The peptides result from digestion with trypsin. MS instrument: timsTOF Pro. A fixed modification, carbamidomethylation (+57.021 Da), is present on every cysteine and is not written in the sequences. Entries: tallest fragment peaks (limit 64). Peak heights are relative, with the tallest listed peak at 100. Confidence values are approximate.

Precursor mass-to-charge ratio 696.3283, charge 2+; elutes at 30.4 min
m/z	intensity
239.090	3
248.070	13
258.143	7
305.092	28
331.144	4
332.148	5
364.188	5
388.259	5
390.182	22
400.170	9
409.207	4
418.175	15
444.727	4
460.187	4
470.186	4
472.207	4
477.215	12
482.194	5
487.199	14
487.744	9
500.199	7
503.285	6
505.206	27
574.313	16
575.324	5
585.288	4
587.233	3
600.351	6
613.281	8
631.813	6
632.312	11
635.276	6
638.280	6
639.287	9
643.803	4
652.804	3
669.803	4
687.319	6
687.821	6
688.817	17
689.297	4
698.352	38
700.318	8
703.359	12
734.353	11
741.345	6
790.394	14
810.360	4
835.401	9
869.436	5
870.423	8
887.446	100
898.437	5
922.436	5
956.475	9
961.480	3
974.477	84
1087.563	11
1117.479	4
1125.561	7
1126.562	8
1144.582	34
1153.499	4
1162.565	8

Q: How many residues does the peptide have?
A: Peptide length = 13 residues.

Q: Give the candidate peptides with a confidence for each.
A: SCGLSPSEADLQK
Conf.: 0.99

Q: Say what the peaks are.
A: 248.070 b2, 258.143 y2-NH3, 305.092 b3, 331.144 internal CGL, 388.259 y3, 390.182 a4, 400.170 b4-H2O, 418.175 b4, 477.215 a5, 487.199 b5-H2O, 487.744 y9^2, 500.199 internal PSEAD, 503.285 y4, 505.206 b5, 574.313 y5, 613.281 internal PSEADL, 643.803 y12-H2O^2, 652.804 y12^2, 687.319 parent-H2O^2, 687.821 parent-NH3^2, 689.297 b7, 703.359 y6, 790.394 y7, 869.436 y8-H2O, 870.423 y8-NH3, 887.446 y8, 956.475 y9-H2O, 974.477 y9, 1087.563 y10, 1117.479 b11, 1126.562 y11-H2O, 1144.582 y11

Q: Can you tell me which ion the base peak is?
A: The signal at m/z 887.446 is annotated y8: the last 8 residues (PSEADLQK), charge 1+.

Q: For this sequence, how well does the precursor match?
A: With a calculated m/z of 696.3272, the error comes to +1.6 ppm.